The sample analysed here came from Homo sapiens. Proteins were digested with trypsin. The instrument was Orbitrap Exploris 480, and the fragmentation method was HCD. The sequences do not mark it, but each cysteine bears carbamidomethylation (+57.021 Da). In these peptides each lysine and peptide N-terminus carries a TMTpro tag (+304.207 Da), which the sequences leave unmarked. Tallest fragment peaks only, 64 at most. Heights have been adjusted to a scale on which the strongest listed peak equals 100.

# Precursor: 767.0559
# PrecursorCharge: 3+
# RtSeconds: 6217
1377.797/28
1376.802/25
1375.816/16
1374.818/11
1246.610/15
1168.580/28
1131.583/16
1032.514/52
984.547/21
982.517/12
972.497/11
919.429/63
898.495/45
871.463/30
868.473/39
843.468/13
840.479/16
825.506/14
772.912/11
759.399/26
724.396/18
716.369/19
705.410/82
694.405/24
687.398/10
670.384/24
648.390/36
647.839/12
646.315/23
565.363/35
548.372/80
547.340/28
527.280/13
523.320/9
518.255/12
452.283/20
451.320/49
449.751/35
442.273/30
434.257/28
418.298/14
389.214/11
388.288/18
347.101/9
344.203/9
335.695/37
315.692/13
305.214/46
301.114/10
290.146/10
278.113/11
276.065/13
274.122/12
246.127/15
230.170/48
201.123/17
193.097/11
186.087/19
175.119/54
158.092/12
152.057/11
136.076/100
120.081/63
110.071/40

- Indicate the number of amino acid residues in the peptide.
  The peptide has 17 residues.

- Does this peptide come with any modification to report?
  No modifications to list.

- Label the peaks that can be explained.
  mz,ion
136.08,imm(Y)
158.09,y(1)-NH3
175.12,y(1)
290.15,y(2)
301.11,int NAD
305.21,tag ion
389.21,y(3)
434.26,b(1)
518.26,y(4)
547.34,b(2)
646.32,y(5)
648.39,b(3)
687.40,b(4)-H2O
705.41,b(4)
759.40,y(6)
840.48,a(5)
868.47,b(5)
919.43,y(7)
982.52,b(6)
1032.51,y(8)
1131.58,y(9)
1168.58,b(8)
1246.61,y(10)

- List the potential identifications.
    ELTGYNADVICLQEVDR, 0.99

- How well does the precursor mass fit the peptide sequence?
  m/z calculated: 767.0568. Resulting error: -1.2 ppm.